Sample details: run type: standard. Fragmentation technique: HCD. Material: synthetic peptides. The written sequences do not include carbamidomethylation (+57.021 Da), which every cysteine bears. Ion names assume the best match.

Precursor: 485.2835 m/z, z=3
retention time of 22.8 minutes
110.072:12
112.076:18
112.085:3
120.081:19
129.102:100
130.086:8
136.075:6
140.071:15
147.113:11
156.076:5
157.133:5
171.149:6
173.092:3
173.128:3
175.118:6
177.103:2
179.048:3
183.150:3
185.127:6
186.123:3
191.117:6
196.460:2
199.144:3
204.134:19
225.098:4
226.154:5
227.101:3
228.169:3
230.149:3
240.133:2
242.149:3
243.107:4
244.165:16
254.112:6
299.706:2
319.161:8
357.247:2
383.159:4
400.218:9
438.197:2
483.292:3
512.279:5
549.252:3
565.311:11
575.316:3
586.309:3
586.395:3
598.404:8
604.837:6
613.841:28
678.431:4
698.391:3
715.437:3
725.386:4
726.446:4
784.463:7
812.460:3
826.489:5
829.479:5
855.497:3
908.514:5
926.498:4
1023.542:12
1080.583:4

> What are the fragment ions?
112.085 -> Imm-R-NH3; 129.102 -> y1-H2O; 130.086 -> y1-NH3; 147.113 -> y1; 186.123 -> y2-H2O; 204.134 -> y2; 228.169 -> b2; 319.161 -> y3; 549.252 -> y5; 565.311 -> y10++; 604.837 -> y11-H2O++; 613.841 -> y11++

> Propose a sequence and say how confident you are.
1. VKPPRTLITEDGK (99%)

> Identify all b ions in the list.
b2.

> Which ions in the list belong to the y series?
y1, y2, y3, y5, y10 and y11.

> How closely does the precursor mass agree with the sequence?
Computed m/z 485.2840, giving -0.9 ppm error.

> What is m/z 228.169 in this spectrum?
Peak at m/z 228.169, assigned b2: the first 2 residues (VK), charge 1+.